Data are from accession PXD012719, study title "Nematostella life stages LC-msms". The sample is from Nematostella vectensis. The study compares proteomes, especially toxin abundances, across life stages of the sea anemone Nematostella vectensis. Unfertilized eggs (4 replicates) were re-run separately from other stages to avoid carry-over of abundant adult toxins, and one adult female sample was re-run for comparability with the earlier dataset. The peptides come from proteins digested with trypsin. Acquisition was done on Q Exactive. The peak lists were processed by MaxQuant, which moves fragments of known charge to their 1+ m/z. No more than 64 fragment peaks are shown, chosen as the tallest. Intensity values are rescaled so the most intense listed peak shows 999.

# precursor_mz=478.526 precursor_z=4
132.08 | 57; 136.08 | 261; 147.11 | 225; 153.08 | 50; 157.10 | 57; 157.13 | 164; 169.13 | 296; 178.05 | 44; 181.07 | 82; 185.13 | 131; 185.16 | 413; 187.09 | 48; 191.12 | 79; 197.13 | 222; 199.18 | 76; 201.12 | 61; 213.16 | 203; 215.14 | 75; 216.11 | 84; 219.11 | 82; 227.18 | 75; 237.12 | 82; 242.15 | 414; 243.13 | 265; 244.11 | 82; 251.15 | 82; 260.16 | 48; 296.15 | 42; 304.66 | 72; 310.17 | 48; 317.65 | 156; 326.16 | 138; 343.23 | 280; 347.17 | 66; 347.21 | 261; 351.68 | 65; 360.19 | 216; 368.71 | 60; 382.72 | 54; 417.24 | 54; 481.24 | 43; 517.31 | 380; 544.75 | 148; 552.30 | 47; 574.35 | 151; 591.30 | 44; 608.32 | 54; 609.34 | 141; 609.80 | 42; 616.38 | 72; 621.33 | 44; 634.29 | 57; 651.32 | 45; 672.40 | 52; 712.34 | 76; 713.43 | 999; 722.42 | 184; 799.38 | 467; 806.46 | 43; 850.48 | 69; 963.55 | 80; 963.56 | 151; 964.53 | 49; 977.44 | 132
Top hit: [Carbamyl]-HLKNDIALLQLHEPVK (65%); alternatively HLK[Carbamyl]NDIALLQLHEPVK (10%)
The peaks do not settle the modification site.
Precursor neutral mass: 1910.075 Da
Peak assignments (best match):
y1	147.11
a1	153.08
b1	181.07
b5-NH3++	317.65
b5++	326.16
y3	343.23
y10++	574.35
y5	609.34
b5-NH3	634.29
b5	651.32
y6	722.42
y7	850.48
y8	963.56